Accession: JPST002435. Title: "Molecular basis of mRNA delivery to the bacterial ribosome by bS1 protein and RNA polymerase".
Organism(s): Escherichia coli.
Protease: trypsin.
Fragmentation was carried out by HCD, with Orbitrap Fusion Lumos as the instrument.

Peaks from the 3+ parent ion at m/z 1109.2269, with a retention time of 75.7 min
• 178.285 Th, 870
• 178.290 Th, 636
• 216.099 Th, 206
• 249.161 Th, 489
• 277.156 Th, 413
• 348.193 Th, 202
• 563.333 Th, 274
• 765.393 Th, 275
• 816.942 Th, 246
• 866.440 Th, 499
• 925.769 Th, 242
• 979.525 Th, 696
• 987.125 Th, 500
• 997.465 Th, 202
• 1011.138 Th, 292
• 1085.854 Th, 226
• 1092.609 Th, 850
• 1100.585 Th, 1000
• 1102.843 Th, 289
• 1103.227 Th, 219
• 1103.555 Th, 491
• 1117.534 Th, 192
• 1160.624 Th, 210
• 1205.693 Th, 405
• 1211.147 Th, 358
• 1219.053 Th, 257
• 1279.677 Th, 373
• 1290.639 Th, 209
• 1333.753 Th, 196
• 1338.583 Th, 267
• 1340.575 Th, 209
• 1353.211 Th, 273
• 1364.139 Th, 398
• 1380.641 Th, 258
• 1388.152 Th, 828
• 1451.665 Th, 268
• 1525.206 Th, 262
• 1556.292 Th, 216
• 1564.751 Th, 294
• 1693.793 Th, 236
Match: SQEEFFHTFNALLEGNQQIILTSDRYPK
Chance of being right: 99%
Formula: C150H225N39O47
Calculated mass: 3324.6415 Da
Precursor error: +5.2 ppm
Share of listed intensity explained: 46%
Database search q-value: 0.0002
Protein match: Chromosomal replication initiator protein DnaA (dnaA, Q8XBZ3)
Position in protein: 246-273
Observed mass: 3324.659 Da
Residues whose order the peaks leave open: S1-Q2, E3-F5, F9-A11, G15-Q17, S23-D24, R25-K28
Peak labels: 563.333 = y4 | 765.393 = y6 +SD | 866.440 = y7 +T | 979.525 = y8 +L | 1092.609 = y9 +I | 1205.693 = y10 +I | 1333.753 = y11 +Q | 816.942 = y14++ +GNQ | 1160.624 = y20++ | 1211.147 = y21++ +T | 1279.677 = y22++ +H | 1353.211 = y23++ +F | 216.099 = b2 +SQ | 1338.583 = b11 | 1451.665 = b12 +L | 1564.751 = b13 +L | 1693.793 = b14 +E | 1117.534 = b19++ | 1103.227 = parent-H2O+++ | 1103.555 = parent-NH3+++